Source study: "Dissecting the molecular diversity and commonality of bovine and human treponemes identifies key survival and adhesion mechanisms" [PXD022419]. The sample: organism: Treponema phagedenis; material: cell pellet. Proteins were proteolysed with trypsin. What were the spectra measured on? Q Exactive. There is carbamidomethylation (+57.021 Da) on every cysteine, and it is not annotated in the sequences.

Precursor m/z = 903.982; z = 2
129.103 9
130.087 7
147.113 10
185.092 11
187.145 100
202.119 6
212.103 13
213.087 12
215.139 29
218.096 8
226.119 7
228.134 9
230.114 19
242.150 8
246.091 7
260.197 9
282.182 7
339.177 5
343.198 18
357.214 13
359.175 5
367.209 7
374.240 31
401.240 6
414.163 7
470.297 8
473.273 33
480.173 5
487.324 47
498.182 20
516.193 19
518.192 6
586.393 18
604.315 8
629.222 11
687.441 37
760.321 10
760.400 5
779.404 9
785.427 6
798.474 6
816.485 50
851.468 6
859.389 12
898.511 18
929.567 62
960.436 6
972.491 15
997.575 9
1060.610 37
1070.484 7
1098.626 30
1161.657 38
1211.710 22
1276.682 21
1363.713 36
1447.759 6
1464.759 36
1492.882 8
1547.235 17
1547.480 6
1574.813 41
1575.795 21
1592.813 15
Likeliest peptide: TIQTSDTMLETVLNLK 0.99
Mods: none
Formula: C77H135N19O28S
Share of listed intensity explained: 67%
Matched peaks:
| m/z | ion |
|---|---|
| 187.15 | a2 |
| 929.57 | y8 |
| 816.49 | y7 |
| 487.32 | y4 |
| 1574.81 | y14-H2O |
| 1161.66 | y10 |
| 1060.61 | y9 |
| 687.44 | y6 |
| 1363.71 | y12 |
| 1464.76 | y13 |
| 374.24 | y3 |
| 215.14 | b2 |
| 1575.80 | y14-NH3 |
| 1276.68 | y11 |
| 230.11 | internal QT |
| 586.39 | y5 |
| 343.20 | b3 |
| 1592.81 | y14 |
| 212.10 | internal QT-H2O |
| 357.21 | y3-NH3 |
| 147.11 | y1 |
| 228.13 | internal LN |
| 260.20 | y2 |
| 129.10 | y1-H2O |
| 242.15 | internal IQ |
| 470.30 | y4-NH3 |
| 130.09 | y1-NH3 |
| 798.47 | y7-H2O |
| 202.12 | internal QT-CO |
Another precursor seems to contribute: VTLPALITVLAEANKPR [z=2] - y7 785.43, y8 898.51, y9 997.58, y10 1098.63, y11 1211.71, y14 1492.88